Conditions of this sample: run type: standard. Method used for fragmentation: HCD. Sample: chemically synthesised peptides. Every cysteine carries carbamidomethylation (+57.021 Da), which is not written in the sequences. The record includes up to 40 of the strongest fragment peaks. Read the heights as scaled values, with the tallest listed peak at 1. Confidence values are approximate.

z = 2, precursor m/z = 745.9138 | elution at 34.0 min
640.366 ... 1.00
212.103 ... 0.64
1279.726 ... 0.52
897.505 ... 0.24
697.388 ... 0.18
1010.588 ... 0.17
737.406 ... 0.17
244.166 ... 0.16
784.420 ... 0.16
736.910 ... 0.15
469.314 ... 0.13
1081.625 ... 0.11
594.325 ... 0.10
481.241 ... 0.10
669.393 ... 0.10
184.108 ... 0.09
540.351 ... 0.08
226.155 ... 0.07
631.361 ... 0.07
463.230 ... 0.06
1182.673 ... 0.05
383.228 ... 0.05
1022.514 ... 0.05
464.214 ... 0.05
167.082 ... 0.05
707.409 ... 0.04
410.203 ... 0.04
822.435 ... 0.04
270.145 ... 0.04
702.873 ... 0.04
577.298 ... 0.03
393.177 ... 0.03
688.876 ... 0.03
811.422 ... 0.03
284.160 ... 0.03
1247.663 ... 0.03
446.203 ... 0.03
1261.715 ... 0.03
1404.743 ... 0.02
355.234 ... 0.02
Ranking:
* PNPTAILDEAPKPK - confident
Formula: C67H111N17O21 | Precursor mass error: -0.7 ppm | Intensity explained: 96% | Bonds covered: 11 of 13 | Measured neutral mass: 1489.813 Da | Stretches of unproven order: P11-K12, P13-K14
Explained peaks:
184.108  a(2)
212.103  b(2)
226.155  y(2)-18
244.166  y(2)
270.145  PTA internal
355.234  y(3)-17
383.228  PTAI internal
393.177  b(4)-17
410.203  b(4)
463.230  b(5)-18
464.214  b(5)-17
469.314  y(4)
481.241  b(5)
540.351  y(5)
577.298  b(6)-17
594.325  b(6)
631.361  y(12)-18^2
640.366  y(12)^2
669.393  y(6)
688.876  y(13)-17^2
697.388  y(13)^2
707.409  b(7)
736.910  parent-18^2
737.406  parent-17^2
784.420  y(7)
822.435  b(8)
897.505  y(8)
1010.588  y(9)
1022.514  b(10)
1081.625  y(10)
1182.673  y(11)
1247.663  b(12)
1261.715  y(12)-18
1279.726  y(12)